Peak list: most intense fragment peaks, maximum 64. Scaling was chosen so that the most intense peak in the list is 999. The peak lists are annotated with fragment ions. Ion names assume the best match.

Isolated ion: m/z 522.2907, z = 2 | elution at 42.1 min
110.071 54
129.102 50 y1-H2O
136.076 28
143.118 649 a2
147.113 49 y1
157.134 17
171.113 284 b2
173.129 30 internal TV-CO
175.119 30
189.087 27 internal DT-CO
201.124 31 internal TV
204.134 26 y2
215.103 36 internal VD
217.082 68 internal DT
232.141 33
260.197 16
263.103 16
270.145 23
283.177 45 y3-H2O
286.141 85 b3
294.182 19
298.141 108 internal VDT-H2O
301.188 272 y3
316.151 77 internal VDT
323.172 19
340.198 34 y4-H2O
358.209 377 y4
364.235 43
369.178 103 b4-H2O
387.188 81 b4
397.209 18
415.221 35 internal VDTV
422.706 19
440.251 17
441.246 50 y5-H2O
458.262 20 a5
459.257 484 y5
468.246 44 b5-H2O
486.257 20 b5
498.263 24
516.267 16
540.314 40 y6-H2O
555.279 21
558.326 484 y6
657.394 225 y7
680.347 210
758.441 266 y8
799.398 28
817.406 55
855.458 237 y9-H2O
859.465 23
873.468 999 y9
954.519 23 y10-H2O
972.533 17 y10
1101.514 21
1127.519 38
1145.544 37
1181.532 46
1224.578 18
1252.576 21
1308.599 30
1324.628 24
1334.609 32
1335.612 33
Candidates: {"AVDTVVTGPGK": "firm"}
Mods: none
Precursor error: +0.9 ppm
Share of listed intensity explained: 84%
Cleavages seen: 10 of 10
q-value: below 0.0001
Protein: Isopropylmalate dehydrogenase-like domain-containing protein (g.42094, A0A1B6GCU6)
Location: 177-187
Order not shown by the fragments: none

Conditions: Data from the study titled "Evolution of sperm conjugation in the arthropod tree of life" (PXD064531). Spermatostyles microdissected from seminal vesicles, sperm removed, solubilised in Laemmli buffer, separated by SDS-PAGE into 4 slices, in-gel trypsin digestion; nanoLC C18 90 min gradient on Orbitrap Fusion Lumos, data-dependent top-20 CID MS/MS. Digestion: trypsin. The instrument in this experiment was Orbitrap Fusion Lumos.